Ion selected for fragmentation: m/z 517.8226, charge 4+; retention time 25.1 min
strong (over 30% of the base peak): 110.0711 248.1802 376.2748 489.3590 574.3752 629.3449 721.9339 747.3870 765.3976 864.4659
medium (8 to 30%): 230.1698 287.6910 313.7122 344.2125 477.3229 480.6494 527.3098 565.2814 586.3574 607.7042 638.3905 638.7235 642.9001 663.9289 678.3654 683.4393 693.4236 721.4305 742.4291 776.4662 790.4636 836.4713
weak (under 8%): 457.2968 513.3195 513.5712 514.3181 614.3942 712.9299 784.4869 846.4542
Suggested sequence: [+229.1629]-NGIDLVAYFK[+229.1629]LK[+229.1629]
Confidence: 99%
PTMs: a TMT 6/10/11-plex tag on the N-terminus, a TMT 6/10/11-plex tag on K10 and a TMT 6/10/11-plex tag on K12 | Formula: C90[13C]12H165N18[15N]3O23 | Explained intensity: 36% | Bond coverage: 7 of 11 | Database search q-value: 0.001 | Measured neutral mass: 2067.261 Da | Residues the ladder does not order: G2-I3, A7-K10
Fragment ions:
376.2748 y1
489.3590 y2
614.3942 y6^2+
663.9289 y7^2+
480.6494 y8^3+
344.2125 b1
514.3181 b3
629.3449 b4
742.4291 b5
790.4636 b10^2+
513.3195 precursor-H2O^4+
513.5712 precursor-NH3^4+
230.1698 tag ion

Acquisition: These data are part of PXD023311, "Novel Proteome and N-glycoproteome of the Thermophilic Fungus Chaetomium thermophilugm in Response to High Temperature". Species sampled: Thermochaetoides thermophila. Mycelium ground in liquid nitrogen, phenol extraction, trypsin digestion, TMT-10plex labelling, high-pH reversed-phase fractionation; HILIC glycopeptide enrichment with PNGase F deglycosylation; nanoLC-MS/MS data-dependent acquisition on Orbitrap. The sample: strain: CGMCC 3.17990; material: mycelium; medium: CCM medium; time: 3 days growth; temperature: 30, 50 and 55 °C mixed in one TMT set; fraction: 12. Protease: trypsin. Instrument: Q Exactive Plus; fragmentation: HCD.